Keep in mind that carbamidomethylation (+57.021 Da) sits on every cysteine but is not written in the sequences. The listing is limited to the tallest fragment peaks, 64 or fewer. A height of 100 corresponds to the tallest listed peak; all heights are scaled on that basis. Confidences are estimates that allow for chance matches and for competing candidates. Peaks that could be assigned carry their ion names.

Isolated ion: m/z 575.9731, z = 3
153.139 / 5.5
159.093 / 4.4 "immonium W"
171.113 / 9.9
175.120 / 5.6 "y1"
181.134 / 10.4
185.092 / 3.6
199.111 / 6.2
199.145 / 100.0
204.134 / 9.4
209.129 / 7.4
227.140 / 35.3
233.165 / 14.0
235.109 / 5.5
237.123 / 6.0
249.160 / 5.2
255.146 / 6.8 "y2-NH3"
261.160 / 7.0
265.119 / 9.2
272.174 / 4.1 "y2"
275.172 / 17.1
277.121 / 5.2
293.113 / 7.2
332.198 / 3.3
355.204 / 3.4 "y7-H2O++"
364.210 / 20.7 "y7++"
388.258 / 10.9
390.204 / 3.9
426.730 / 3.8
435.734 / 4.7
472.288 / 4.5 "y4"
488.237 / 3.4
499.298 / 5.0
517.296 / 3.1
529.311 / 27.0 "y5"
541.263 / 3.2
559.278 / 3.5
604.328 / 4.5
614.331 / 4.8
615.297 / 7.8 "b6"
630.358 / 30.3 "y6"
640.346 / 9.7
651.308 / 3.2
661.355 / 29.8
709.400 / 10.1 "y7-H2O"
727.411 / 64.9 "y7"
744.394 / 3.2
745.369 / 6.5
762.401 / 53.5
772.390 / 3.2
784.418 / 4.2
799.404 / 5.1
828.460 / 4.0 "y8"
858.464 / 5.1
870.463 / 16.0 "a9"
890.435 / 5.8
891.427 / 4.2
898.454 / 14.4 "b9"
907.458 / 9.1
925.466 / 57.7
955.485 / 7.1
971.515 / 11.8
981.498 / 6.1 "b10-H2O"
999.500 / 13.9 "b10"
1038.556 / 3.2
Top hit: GGGTWRPSVTPTGSLPR - confident
Calculated monoisotopic mass: 1724.8958 Da
Precursor mass error: +1.0 ppm
Explained intensity: 31%
Backbone bonds with an ion: 8 of 16
Source protein: PDZ and LIM domain protein Zasp (A0A8R2R3L2)
Residues: 93-109
Measured neutral mass: 1724.897 Da
Order not fixed by the main ion series: G1-R6, P7-V9, S14-L15

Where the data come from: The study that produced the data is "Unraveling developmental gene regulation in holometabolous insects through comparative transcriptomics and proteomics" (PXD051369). The biological source of the sample is Bombyx mori. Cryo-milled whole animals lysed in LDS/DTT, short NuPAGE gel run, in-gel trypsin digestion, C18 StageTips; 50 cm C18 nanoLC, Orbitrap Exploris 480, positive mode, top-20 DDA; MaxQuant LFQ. Proteolysis was carried out with trypsin. The instrument was Orbitrap Exploris 480, and the fragmentation method was HCD.